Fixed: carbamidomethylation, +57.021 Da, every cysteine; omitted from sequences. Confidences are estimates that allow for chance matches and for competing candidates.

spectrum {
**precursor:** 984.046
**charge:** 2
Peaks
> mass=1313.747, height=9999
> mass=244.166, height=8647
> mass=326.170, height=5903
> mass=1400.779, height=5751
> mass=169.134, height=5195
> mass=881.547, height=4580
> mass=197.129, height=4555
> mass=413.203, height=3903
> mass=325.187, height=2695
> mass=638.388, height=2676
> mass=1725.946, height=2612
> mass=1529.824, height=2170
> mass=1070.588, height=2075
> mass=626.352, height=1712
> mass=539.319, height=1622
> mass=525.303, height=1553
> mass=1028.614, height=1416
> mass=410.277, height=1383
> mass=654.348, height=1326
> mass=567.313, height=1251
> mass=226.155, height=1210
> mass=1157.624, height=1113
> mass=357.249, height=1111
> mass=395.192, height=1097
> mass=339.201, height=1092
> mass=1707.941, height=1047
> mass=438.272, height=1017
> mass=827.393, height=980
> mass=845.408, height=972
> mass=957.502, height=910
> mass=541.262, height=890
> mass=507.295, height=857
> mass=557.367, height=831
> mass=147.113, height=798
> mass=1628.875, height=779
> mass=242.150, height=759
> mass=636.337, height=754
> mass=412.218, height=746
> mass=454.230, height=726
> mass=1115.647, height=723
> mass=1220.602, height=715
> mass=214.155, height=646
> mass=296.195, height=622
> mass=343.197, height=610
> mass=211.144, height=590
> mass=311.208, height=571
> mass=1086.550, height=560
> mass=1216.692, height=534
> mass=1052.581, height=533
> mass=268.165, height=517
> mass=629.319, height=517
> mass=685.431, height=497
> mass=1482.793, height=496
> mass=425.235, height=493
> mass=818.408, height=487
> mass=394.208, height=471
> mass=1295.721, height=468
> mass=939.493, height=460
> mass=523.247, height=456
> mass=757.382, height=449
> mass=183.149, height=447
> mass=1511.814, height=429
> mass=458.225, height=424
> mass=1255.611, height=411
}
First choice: AGLPVESPTSFPVQSLIPK
Assignment confidence: very high
Other contenders: n/a
PTMs: none
Elemental formula: C91H147N21O27
Theoretical neutral mass: 1966.0775 Da
Matched intensity: 83%
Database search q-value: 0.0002
Protein match: Homoserine dehydrogenase (BJF96_g3036, A0A2J8CAD4)
Protein positions: 236-254
Organism: Verticillium dahliae
Precursor neutral mass: 1966.077 Da
Termini: one end was not made by the enzyme
Stretches of unproven order: A1-L3, P12-V13, S15-L16
Matched peaks: [(147.113, "y(1)"), (244.166, "y(2)"), (357.249, "y(3)"), (557.367, "y(5)"), (685.431, "y(6)"), (881.547, "y(8)"), (1028.614, "y(9)"), (1115.647, "y(10)"), (1216.692, "y(11)"), (1313.747, "y(12)"), (1400.779, "y(13)"), (1529.824, "y(14)"), (1628.875, "y(15)"), (1725.946, "y(16)"), (242.150, "b(3)"), (339.201, "b(4)"), (438.272, "b(5)"), (567.313, "b(6)"), (654.348, "b(7)"), (1086.550, "b(11)"), (226.155, "y(2)-18"), (1511.814, "y(14)-18"), (1707.941, "y(16)-18"), (636.337, "b(7)-18"), (214.155, "a(3)"), (311.208, "a(4)"), (410.277, "a(5)"), (539.319, "a(6)"), (626.352, "a(7)"), (169.134, "internal-PV-28"), (183.149, "internal-LP-28"), (197.129, "internal-PV"), (211.144, "internal-LP"), (268.165, "internal-GLP"), (325.187, "internal-PVQ"), (326.170, "internal-PVE"), (412.218, "internal-PVQS"), (413.203, "internal-PVES"), (525.303, "internal-PVQSL"), (638.388, "internal-PVQSLI")]

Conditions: In terms of species, the sample is from Verticillium dahliae JR2. The sample: strain: JR2; material: mycelium; medium: simulated xylem medium; time: 2 days; extract: GFP pull-down eluate. Proteolysis: trypsin. The instrument was Q Exactive HF. Fragment peaks have been charge-reduced to 1+ wherever their charge could be determined.